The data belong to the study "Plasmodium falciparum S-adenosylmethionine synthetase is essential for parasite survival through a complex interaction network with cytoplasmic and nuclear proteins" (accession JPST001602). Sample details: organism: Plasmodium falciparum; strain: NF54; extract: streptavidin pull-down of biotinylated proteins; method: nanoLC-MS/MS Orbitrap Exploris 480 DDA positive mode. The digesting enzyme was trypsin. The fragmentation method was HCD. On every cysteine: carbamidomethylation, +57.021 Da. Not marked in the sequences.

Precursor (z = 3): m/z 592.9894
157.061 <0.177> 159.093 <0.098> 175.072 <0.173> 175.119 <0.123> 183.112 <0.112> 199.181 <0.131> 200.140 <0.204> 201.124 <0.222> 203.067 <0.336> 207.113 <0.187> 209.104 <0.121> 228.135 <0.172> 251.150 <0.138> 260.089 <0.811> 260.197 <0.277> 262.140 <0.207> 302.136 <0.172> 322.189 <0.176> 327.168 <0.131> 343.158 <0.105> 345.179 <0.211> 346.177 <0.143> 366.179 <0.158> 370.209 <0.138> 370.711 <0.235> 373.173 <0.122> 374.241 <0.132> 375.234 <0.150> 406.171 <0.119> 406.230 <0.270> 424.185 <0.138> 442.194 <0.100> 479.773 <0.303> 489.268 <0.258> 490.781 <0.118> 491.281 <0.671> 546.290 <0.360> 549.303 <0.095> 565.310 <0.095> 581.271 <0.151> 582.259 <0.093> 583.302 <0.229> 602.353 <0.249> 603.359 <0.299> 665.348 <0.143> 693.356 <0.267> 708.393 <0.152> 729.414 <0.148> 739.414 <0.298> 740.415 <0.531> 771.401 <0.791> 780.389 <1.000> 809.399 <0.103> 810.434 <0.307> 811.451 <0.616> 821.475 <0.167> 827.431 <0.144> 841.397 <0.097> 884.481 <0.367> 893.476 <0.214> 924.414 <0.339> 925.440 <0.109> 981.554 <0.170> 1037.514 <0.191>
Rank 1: KNNISVDIISFGNIDK, probability 90%
Formula: C78H129N21O26; Error: +2.6 ppm; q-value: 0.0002; Precursor neutral mass: 1775.946 Da; Order not shown by the fragments: K1-D7, N13-I14, D15-K16
Peak identities:
ion	m/z
y2	262.14
internal-SVD	302.14
internal-SFGN	406.17
y4	489.27
y5	546.29
y6	693.36
b7	771.40
y7	780.39
b8	884.48
y8	893.48